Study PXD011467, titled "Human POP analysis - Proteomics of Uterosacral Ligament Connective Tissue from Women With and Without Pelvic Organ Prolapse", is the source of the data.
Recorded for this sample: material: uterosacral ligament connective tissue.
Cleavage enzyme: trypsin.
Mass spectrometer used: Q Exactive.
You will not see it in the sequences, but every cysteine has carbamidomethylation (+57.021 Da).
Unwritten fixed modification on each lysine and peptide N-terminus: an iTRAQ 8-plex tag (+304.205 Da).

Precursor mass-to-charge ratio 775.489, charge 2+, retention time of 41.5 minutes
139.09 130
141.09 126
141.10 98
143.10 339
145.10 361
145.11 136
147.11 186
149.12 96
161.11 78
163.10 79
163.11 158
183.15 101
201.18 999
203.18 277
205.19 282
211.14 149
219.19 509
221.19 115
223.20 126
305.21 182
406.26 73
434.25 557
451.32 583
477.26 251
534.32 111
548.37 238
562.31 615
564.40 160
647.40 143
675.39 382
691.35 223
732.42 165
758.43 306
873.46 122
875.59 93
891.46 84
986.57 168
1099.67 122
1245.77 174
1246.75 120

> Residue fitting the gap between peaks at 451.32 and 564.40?
Peak-to-peak difference 113.08; matches leucine or isoleucine (L/I), residue mass 113.08.

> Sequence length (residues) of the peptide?
8 residues in total.

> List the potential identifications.
EQLTPLIK
Conf.: very strong

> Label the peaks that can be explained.
305.21 [tag ion], 406.26 [a1], 434.25 [b1], 451.32 [y1], 534.32 [a2], 562.31 [b2], 564.40 [y2], 647.40 [a3], 675.39 [b3], 758.43 [b4-H2O], 875.59 [y5], 986.57 [b6], 1099.67 [b7]

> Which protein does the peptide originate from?
Apolipoprotein A-II (APOA2, P02652), residues 70 to 77.

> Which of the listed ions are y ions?
y1, y2 and y5.

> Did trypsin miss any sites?
No missed cleavages.